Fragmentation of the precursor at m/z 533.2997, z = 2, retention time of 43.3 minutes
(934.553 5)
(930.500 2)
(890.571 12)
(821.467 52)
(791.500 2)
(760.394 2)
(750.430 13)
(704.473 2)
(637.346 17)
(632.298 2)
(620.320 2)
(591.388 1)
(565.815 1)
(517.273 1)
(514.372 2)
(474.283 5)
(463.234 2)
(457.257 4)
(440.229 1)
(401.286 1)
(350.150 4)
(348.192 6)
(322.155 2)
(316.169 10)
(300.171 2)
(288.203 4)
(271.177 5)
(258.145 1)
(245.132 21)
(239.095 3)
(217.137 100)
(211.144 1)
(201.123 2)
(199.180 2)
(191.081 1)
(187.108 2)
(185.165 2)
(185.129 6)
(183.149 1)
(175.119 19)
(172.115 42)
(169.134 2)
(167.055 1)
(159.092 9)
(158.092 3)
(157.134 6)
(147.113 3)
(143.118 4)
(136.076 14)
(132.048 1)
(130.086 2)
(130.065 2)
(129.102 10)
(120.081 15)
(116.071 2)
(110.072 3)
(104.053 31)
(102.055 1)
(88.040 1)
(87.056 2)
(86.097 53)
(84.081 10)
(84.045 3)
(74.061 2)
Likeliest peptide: MIALYWLR
Certainty: 0.99
Alternatives: none in contention
Modified residues: none
Formula: C52H80N12O10S
Explained intensity: 72%
Bonds covered: 7 of 7
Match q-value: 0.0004
Protein: DUF1682 domain-containing protein (PF3D7_0318900, O77369)
Position in protein: 107-114
Species: Plasmodium falciparum
Measured neutral mass: 1064.585 Da
Order not shown by the fragments: none
Annotated peaks: Imm-L/I at 86.097, Imm-M at 104.053, Imm-Y at 136.076, internal IA-28 at 157.134, y1-17 at 158.092, Imm-W at 159.092, y1 at 175.119, internal IA at 185.129, a2 at 217.137, b2 at 245.132, y2-17 at 271.177, y2 at 288.203, internal WL at 300.171, b3 at 316.169, internal YW-28 at 322.155, internal ALY at 348.192, internal YW at 350.150, y3-17 at 457.257, internal LYW at 463.234, y3 at 474.283, y4-17 at 620.320, y4 at 637.346, y5 at 750.430, y6 at 821.467, y7 at 934.553

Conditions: The sample originates from Plasmodium falciparum 3D7. Sample conditions: strain: 3D7; genotype: PfMed31 HA-tagged; treatment: bait: PfMed31-HA. Digested with trypsin. Mass spectrometer used: Q Exactive.